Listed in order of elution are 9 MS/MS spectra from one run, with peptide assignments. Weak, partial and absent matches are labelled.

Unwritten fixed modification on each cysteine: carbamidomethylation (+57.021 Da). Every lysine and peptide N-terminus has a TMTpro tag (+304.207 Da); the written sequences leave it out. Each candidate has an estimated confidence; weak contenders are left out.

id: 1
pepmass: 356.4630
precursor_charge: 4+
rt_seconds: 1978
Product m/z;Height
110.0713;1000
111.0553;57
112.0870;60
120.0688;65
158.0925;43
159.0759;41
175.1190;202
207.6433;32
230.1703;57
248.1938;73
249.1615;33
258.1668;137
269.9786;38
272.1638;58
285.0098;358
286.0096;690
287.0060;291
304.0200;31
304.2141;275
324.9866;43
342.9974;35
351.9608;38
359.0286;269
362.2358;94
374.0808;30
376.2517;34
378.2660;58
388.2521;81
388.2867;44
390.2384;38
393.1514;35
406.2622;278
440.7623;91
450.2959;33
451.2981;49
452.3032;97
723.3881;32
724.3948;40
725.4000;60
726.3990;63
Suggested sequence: THTGDKR - confident
Calculated monoisotopic mass: 1421.8236 Da; Precursor neutral mass: 1421.823 Da; Order not shown by the fragments: G4-D5
Assignments: y1 = 175.1190 | y2^2 = 304.2141 | y4^2 = 390.2384 | y5^2 = 440.7623 | b1 = 406.2622 | b2^2 = 272.1638 | y1-NH3 = 158.0925 | a1 = 378.2660 | prec-H2O^4 = 351.9608 | int. TG = 159.0759 | immonium H = 110.0713 | immonium R-NH3 = 112.0870

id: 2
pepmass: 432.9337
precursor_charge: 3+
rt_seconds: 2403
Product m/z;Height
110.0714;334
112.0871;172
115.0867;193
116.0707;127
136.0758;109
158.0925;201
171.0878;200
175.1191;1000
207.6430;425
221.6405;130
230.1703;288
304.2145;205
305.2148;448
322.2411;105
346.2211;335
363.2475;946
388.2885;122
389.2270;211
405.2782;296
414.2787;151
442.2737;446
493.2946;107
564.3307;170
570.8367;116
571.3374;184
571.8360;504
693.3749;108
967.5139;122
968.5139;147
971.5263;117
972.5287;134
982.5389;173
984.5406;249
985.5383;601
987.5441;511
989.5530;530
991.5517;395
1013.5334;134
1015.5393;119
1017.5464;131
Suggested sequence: HLVAHLFR - likely
Precursor neutral mass: 1295.779 Da
Assignments: y1 = 175.1191 | b1 = 442.2737 | b1^2 = 221.6405 | y1-NH3 = 158.0925 | a1 = 414.2787 | immonium H = 110.0714 | immonium R-NH3 = 112.0871 | tag ion = 305.2148

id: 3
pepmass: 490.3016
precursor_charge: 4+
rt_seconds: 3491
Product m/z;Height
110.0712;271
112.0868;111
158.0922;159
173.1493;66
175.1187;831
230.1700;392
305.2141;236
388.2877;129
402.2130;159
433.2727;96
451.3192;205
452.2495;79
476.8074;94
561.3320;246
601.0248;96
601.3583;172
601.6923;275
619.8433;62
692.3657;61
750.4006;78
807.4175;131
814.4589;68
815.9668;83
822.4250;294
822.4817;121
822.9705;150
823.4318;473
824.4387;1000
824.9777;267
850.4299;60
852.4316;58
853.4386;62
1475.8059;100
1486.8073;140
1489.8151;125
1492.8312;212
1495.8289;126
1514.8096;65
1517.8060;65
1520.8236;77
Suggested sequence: EKENELKR - likely
Precursor neutral mass: 1957.177 Da
Assignments: y1 = 175.1187 | b5^2 = 619.8433 | y1-NH3 = 158.0922 | immonium R-NH3 = 112.0868 | tag ion = 305.2141

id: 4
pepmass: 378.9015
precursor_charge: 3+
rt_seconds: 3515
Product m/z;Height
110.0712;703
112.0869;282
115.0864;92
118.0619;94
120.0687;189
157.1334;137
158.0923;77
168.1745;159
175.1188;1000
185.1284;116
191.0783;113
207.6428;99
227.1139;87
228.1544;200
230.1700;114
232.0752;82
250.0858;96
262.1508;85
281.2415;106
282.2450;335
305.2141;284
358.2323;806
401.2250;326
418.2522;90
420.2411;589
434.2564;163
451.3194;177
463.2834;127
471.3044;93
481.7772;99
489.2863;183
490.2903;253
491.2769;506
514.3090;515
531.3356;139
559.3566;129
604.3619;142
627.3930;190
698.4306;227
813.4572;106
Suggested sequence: DALLSRR - confident
Calculated monoisotopic mass: 1133.6841 Da; Precursor neutral mass: 1133.683 Da; Order not shown by the fragments: S5-R6
Assignments: y1 = 175.1188 | y3 = 418.2522 | y4 = 531.3356 | y6^2 = 358.2323 | b1 = 420.2411 | b2 = 491.2769 | b3 = 604.3619 | y1-NH3 = 158.0923 | y3-NH3 = 401.2250 | y4-NH3 = 514.3090 | y5-NH3 = 627.3930 | y6-NH3 = 698.4306 | a2 = 463.2834 | int. AL-CO = 157.1334 | int. AL = 185.1284 | immonium R-NH3 = 112.0869 | tag ion = 305.2141

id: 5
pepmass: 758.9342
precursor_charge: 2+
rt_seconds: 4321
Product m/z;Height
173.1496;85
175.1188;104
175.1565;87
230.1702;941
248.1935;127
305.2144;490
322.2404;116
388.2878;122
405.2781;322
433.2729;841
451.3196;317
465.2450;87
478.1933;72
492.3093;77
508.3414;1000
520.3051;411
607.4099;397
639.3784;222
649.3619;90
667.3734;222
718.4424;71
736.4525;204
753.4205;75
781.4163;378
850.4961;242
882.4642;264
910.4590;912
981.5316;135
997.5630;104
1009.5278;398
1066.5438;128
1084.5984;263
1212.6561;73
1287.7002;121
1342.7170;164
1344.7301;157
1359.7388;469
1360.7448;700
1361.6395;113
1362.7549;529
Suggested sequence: QSFNEVGK - confident
Calculated monoisotopic mass: 1515.8542 Da; Precursor neutral mass: 1515.854 Da; Order not shown by the fragments: none
Assignments: y1 = 451.3196 | y2 = 508.3414 | y3 = 607.4099 | y4 = 736.4525 | y5 = 850.4961 | y6 = 997.5630 | y7 = 1084.5984 | b1 = 433.2729 | b2 = 520.3051 | b3 = 667.3734 | b4 = 781.4163 | b5 = 910.4590 | b6 = 1009.5278 | b7 = 1066.5438 | y4-H2O = 718.4424 | b3-H2O = 649.3619 | a1 = 405.2781 | a2 = 492.3093 | a3 = 639.3784 | a4 = 753.4205 | a5 = 882.4642 | a6 = 981.5316 | int. SFNE = 478.1933 | tag ion = 305.2144

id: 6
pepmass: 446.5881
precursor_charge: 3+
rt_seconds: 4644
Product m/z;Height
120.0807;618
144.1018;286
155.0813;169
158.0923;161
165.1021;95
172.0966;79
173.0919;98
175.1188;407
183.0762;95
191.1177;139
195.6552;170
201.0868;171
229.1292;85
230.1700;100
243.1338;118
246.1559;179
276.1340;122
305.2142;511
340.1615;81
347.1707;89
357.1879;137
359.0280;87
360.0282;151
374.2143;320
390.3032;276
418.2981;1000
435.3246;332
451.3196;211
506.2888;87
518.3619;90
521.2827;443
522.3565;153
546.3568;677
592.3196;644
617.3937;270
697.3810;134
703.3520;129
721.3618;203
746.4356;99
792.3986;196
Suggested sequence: LQAEAFQAR - confident
Calculated monoisotopic mass: 1336.7424 Da; Precursor neutral mass: 1336.742 Da; Order not shown by the fragments: none
Assignments: y1 = 175.1188 | y2 = 246.1559 | y3 = 374.2143 | y4 = 521.2827 | y5 = 592.3196 | y6 = 721.3618 | y7 = 792.3986 | b1 = 418.2981 | b2 = 546.3568 | b3 = 617.3937 | b4 = 746.4356 | y1-NH3 = 158.0923 | y2-NH3 = 229.1292 | y3-NH3 = 357.1879 | y6-H2O = 703.3520 | a1 = 390.3032 | a2 = 518.3619 | int. AE-CO = 173.0919 | int. AE-H2O = 183.0762 | int. AE = 201.0868 | int. FQ = 276.1340 | int. AFQ = 347.1707 | immonium F = 120.0807 | tag ion = 305.2142

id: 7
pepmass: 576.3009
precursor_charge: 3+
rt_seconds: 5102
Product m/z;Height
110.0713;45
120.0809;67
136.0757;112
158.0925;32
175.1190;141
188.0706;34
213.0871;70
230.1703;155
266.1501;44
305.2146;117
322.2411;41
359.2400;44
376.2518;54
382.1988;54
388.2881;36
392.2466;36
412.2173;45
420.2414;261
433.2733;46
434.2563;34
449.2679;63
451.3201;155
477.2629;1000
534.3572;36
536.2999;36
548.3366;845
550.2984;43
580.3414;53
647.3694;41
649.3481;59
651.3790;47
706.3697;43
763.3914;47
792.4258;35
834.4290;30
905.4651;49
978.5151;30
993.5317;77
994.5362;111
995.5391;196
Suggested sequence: QFAMDAAATAAAQR - probable
Calculated monoisotopic mass: 1725.8793 Da; Precursor neutral mass: 1725.881 Da; Order not shown by the fragments: M4-Q13
Assignments: y1 = 175.1190 | b1 = 433.2733 | b2 = 580.3414 | b3 = 651.3790 | y1-NH3 = 158.0925 | immonium F = 120.0809 | tag ion = 305.2146

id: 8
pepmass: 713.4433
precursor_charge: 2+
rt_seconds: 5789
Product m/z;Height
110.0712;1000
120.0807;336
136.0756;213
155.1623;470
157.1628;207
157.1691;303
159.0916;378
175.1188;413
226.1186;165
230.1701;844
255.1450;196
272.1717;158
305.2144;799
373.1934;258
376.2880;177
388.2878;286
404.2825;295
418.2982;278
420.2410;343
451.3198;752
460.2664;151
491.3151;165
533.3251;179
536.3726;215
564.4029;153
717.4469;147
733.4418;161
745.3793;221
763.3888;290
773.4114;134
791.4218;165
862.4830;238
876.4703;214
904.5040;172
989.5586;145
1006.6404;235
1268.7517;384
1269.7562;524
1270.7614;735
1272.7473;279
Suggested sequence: VSLEELK - possible; or LDISEIK - unlikely
More than one peptide fits the precursor and some of the fragments.
Precursor neutral mass: 1424.872 Da
Assignments, assuming the first: y1 = 451.3198 | y2 = 564.4029 | b1 = 404.2825 | b2 = 491.3151 | b4 = 733.4418 | b5 = 862.4830 | a1 = 376.2880 | tag ion = 305.2144

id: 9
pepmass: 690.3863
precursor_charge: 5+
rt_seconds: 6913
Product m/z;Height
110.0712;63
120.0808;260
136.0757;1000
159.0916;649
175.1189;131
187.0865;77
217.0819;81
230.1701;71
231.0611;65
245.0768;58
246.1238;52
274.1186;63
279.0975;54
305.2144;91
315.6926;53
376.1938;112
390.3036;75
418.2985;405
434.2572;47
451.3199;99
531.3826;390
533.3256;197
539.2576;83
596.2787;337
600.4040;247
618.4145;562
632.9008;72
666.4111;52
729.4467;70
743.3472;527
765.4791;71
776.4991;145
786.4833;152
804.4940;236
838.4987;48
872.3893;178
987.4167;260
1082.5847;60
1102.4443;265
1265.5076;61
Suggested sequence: EVPVASGSGFIVSEDGLIVTNAHVVTNK - possible
Precursor neutral mass: 3446.895 Da
Assignments: y1 = 451.3199 | y3 = 666.4111 | y4 = 765.4791 | b1 = 434.2572 | b2 = 533.3256 | b4 = 729.4467 | immonium H = 110.0712 | immonium F = 120.0808 | tag ion = 305.2144

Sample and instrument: The sample is from Homo sapiens. The protease here was trypsin. The measurements used Orbitrap Exploris 480 as the mass spectrometer and HCD for fragmentation.